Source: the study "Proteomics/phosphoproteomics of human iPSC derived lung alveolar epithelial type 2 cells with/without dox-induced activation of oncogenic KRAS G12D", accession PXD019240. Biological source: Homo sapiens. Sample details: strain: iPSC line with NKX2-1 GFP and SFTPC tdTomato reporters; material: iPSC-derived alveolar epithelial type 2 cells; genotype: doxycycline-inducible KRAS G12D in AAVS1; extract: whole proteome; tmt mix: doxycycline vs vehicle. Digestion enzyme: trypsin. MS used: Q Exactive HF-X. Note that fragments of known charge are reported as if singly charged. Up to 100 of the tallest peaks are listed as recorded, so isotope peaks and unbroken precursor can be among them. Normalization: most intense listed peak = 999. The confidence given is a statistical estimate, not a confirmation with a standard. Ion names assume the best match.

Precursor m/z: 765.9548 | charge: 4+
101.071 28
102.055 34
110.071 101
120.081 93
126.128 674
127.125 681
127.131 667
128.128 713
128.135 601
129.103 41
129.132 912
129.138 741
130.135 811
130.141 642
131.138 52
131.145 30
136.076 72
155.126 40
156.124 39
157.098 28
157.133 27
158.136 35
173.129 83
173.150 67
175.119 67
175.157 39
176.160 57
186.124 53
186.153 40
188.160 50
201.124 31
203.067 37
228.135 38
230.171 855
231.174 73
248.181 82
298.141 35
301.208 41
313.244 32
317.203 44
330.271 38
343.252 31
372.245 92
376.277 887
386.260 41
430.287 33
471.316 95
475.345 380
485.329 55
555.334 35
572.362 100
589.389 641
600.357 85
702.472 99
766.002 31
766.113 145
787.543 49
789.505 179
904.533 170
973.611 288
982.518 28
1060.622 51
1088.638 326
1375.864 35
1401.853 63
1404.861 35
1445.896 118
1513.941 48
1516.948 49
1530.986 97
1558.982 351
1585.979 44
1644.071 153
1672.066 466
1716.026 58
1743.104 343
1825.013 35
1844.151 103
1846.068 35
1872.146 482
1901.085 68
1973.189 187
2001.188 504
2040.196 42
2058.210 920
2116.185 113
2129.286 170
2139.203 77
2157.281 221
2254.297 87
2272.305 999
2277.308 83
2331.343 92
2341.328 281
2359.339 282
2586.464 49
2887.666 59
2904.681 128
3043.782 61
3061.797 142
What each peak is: imm(E) 102.055; reporter ion 126.128; reporter ion 127.125; reporter ion 127.131; reporter ion 128.128; reporter ion 128.135; int(GV-CO) 129.103; reporter ion 129.132; reporter ion 129.138; reporter ion 130.135; reporter ion 130.141; reporter ion 131.138; reporter ion 131.145; int(GV) 157.098; int(SL-CO) 173.129; int(SL) 201.124; int(DS) 203.067; int(LN) 228.135; whole tag 230.171; whole tag isotope 231.174; b(1) 317.203; y(1) 376.277; b(2) 430.287; y(2) 475.345; y(3)-NH3 572.362; y(3) 589.389; y(4) 702.472; b(3) 787.543; y(5) 789.505; y(6) 904.533; b(5) 973.611; y(8) 1060.622; b(6) 1088.638; b(7) 1445.896; a(8) 1530.986; b(8) 1558.982; a(9) 1644.071; b(9) 1672.066; b(10) 1743.104; a(11) 1844.151; b(11) 1872.146; y(14) 1973.189; b(12) 2001.188; b(13)-H2O 2040.196; b(13) 2058.210; a(14) 2129.286; b(14) 2157.281; b(15)-H2O 2254.297; b(15) 2272.305; a(16) 2331.343; b(16)-H2O 2341.328; b(16) 2359.339; b(18) 2586.464
Call: (tmt)-SIK(tmt)ADDK(tmt)LIAEEGVDSLNVK(tmt)
Estimated confidence: 0.99
Modifications: a TMT 6/10/11-plex tag on the N-terminus, a TMT 6/10/11-plex tag on K3, a TMT 6/10/11-plex tag on K7 and a TMT 6/10/11-plex tag on K20
Precursor mass error: +0.4 ppm
Intensity explained: 86%
From protein: Mitochondrial proton/calcium exchanger protein (LETM1, O95202)
Species: Homo sapiens
Order not shown by the fragments: A4-D5